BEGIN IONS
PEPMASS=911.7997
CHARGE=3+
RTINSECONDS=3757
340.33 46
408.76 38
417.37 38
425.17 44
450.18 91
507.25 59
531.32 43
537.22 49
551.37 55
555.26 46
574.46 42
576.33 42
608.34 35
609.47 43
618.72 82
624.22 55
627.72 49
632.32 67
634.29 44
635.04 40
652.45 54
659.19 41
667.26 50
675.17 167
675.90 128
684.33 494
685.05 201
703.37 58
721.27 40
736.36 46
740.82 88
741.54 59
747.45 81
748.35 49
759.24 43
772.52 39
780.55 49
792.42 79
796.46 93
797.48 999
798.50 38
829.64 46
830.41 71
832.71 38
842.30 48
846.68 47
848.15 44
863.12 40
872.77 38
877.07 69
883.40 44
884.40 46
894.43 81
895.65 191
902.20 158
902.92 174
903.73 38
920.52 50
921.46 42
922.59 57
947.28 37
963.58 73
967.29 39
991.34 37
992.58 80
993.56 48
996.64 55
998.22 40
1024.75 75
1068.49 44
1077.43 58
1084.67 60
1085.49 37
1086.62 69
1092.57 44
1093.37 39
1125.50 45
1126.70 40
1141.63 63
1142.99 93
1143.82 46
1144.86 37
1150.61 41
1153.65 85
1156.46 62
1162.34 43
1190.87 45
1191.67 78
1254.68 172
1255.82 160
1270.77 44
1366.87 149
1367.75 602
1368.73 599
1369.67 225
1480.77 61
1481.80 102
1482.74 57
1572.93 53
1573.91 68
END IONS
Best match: TPKPLAQM(+15.99)QEILPDAYEQLTATMK
Probability: 99%
Mods: oxidation on M8
Elemental formula: C120H197N29O39S2
Monoisotopic mass: 2732.3765 Da
Precursor mass error: +0.3 ppm
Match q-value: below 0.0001
Residues whose order the peaks leave open: T1-A6, Q9-E10, D14-A15, Y16-E17, Q18-L19, A21-K24
Peaks accounted for: 450.18 y4; 551.37 y5; 608.34 b6; 684.33 y12++ or b12++; 736.36 b7; 740.82 y13++; 792.42 y7; 797.48 y14++; 883.40 b8; 1084.67 y9; 1085.49 y9 M+1; 1142.99 b20++; 1270.77 y11; 1366.87 b12; 1367.75 y12; 1368.73 y12 M+1; 1480.77 y13

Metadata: The sample originates from Cutibacterium granulosum DSM 20700. The proteins were cleaved with trypsin. Setup: Orbitrap Fusion Lumos, CID. The fragment scans are low resolution (about ±0.5 m/z).